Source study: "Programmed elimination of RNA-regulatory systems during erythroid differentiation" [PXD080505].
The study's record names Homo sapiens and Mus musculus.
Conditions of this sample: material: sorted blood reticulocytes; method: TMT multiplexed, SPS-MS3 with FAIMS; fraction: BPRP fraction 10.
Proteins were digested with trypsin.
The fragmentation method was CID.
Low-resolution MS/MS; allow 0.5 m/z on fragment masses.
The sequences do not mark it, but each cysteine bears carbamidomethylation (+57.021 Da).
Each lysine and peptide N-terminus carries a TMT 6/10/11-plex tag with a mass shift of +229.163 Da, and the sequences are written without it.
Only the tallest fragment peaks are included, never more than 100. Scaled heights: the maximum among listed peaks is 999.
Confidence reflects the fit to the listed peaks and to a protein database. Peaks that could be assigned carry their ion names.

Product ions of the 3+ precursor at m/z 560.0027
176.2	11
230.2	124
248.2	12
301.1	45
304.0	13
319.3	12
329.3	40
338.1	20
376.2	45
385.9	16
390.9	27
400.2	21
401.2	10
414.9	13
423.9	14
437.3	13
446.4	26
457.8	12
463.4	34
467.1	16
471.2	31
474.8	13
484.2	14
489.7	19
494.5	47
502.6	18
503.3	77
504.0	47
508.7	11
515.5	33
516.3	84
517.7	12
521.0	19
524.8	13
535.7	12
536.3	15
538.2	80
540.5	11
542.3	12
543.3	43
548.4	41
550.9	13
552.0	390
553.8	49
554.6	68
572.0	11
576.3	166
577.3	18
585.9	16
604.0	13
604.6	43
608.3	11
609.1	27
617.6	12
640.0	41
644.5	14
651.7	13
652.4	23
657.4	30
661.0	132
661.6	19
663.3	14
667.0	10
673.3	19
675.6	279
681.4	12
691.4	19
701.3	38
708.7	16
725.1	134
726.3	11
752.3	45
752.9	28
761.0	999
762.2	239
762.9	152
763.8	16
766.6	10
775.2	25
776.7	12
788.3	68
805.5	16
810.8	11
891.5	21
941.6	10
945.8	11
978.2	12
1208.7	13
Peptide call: no reliable match
Measured neutral mass: 1676.986 Da